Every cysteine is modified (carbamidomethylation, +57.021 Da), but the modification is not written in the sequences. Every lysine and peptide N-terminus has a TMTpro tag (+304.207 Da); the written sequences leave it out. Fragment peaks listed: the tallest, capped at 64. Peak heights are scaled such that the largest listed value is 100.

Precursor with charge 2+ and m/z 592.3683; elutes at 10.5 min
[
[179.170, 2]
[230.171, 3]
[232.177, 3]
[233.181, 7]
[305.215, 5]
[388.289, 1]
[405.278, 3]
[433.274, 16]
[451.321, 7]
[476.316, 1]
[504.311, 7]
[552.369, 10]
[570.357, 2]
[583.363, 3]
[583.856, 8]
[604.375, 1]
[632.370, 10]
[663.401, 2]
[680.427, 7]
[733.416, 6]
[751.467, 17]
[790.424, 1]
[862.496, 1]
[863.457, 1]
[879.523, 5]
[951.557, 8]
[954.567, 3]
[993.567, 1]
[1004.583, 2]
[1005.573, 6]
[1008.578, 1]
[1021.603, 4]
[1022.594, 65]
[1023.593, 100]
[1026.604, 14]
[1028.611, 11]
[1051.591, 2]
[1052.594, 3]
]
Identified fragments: 451.321 -> y1 +K, 552.369 -> y2 +T, 680.427 -> y4 +GA, 751.467 -> y5 +A, 433.274 -> b2 +GA, 504.311 -> b3 +A, 632.370 -> b5 +GA, 733.416 -> b6 +T, 663.401 -> y4-NH3, 405.278 -> a2, 476.316 -> a3, 604.375 -> a5, 583.363 -> precursor-H2O(2+), 583.856 -> precursor-NH3(2+), 305.215 -> cleaved tag
Shortlist:
  GAAGATK (90%)
Theoretical neutral mass: 1182.7218 Da; Error: +0.2 ppm; Explained intensity: 29%; Bond coverage: 4 of 6; Protein: Unconventional myosin-XVIIIa (Myo18a, Q9JMH9); Observed mass: 1182.722 Da; Peptide ends: one end was not made by the enzyme

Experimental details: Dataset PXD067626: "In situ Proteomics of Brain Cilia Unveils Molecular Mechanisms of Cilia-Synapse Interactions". Source species: Mus musculus. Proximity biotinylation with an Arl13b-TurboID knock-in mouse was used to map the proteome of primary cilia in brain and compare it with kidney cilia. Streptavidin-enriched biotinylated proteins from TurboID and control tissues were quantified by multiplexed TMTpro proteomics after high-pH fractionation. Sample details: extract: streptavidin-enriched biotinylated proteins; fraction: fraction 6. The proteins underwent trypsin digestion. Spectra were acquired by HCD fragmentation.